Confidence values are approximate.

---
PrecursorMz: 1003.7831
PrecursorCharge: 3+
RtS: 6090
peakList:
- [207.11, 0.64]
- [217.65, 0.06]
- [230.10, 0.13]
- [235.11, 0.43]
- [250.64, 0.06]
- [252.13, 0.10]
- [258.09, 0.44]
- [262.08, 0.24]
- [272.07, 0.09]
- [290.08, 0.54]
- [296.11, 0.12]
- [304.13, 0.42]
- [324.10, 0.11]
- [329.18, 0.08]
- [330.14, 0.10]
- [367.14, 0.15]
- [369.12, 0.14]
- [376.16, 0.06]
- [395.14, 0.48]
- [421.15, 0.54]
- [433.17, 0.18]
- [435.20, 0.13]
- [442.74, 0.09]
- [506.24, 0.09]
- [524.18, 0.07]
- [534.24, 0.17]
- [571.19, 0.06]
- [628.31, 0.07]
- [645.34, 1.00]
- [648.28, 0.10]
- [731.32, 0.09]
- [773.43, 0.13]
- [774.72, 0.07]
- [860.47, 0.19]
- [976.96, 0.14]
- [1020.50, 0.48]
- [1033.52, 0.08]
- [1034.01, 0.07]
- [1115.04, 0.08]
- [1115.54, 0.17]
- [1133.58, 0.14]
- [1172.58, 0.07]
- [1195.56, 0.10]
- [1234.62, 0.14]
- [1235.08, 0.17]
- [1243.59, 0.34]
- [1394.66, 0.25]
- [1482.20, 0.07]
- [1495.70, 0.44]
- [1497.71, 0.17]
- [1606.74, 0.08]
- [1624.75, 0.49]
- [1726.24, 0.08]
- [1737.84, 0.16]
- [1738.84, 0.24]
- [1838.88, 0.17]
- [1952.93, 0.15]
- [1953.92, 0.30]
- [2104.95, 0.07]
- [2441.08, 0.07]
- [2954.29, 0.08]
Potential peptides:
- AYC(+57.02)EPC(+57.02)YINTLETC(+57.02)TIC(+57.02)SKPIMER	secure, 99%
Chemical formula: C126H201N33O42S5
Monoisotopic mass: 3008.3210 Da
Precursor mass error: +2.1 ppm
Share of listed intensity explained: 81%
Bonds covered: 17 of 23
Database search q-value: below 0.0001
Protein's organism: Dicentrarchus labrax
Precursor neutral mass: 3008.327 Da
Residues whose order the peaks leave open: A1-Y2, P5-C6, Y7-I8, P20-I21, M22-R24
Peaks accounted for: 207.11 (a2); 230.10 (internal-PC(+57.02)-CO); 235.11 (b2); 258.09 (internal-PC(+57.02)); 262.08 (internal-TC(+57.02)); 272.07 (internal-C(+57.02)E-H2O); 290.08 (internal-C(+57.02)E); 296.11 (internal-YC(+57.02)-CO); 324.10 (internal-YC(+57.02)); 329.18 (internal-INT); 367.14 (a3); 376.16 (internal-C(+57.02)SK); 395.14 (b3); 421.15 (internal-PC(+57.02)Y); 435.20 (y3); 524.18 (b4); 534.24 (internal-PC(+57.02)YI); 628.31 (y5-NH3); 645.34 (y5); 648.28 (internal-PC(+57.02)YIN); 773.43 (y6); 860.47 (y7); 976.96 (y16^2+); 1020.50 (y8); 1115.04 (y18^2+); 1115.54 (y18^2+ isotope); 1133.58 (y9); 1234.62 (y10); 1235.08 (y20-NH3^2+); 1243.59 (y20^2+); 1394.66 (y11); 1495.70 (y12); 1606.74 (y13-H2O); 1624.75 (y13); 1737.84 (y14); 1738.84 (y14 isotope); 1838.88 (y15); 1952.93 (y16); 1953.92 (y16 isotope)

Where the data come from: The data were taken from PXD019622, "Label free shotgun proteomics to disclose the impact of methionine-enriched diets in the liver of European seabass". Source species: Dicentrarchus labrax. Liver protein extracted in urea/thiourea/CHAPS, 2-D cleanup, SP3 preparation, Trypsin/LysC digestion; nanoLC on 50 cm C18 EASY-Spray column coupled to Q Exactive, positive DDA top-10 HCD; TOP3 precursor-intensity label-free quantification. Experimental condition: material: liver; time: 85 days of feeding. Protein cleavage by trypsin. Measurements were performed with Q Exactive as the instrument.